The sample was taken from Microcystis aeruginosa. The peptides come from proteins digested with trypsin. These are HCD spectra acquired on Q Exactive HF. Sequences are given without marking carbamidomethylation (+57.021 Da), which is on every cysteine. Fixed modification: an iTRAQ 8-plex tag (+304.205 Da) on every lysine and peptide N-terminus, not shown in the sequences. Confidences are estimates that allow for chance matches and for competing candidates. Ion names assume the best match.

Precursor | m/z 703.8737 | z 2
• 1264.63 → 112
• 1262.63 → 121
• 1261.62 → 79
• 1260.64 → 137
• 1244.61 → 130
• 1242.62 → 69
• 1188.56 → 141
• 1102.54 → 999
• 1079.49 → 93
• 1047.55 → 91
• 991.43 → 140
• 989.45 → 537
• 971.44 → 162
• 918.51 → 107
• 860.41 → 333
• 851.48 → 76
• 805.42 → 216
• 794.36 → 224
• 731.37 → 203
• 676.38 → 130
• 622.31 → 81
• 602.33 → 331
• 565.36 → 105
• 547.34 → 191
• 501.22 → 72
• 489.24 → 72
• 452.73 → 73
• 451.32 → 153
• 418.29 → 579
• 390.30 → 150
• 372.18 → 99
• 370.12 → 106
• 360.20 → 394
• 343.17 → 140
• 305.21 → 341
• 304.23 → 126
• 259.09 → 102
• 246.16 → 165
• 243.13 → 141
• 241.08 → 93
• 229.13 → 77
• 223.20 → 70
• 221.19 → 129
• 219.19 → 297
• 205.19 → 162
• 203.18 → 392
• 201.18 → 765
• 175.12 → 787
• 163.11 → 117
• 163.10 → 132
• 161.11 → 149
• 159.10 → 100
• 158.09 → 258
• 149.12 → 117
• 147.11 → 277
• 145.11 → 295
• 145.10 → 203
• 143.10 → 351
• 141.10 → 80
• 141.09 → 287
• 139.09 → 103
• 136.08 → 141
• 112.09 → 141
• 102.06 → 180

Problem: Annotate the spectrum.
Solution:
  102.06 Imm-E
  112.09 Imm-R-NH3
  158.09 y1-NH3
  175.12 y1
  229.13 y2-NH3
  246.16 y2
  343.17 y3-NH3
  360.20 y3
  372.18 internal EEL
  390.30 a1
  418.29 b1
  489.24 y4
  501.22 internal Q(deam)EEL
  547.34 b2
  602.33 y5
  676.38 b3
  731.37 y6
  805.42 b4
  860.41 y7
  918.51 b5
  971.44 y8-H2O
  989.45 y8
  1047.55 b6

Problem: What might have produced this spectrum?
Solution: IQ(deam)EELENAR, confident, 99%

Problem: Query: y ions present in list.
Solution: y1, y2, y3, y4, y5, y6, y7 and y8.

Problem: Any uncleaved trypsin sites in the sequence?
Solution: Count: 0.

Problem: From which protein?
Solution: CP12 polypeptide (MAE_42295, B3DFA1), residues 8 to 16.

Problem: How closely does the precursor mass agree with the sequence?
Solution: The computed m/z is 703.8751; the error is therefore -1.9 ppm.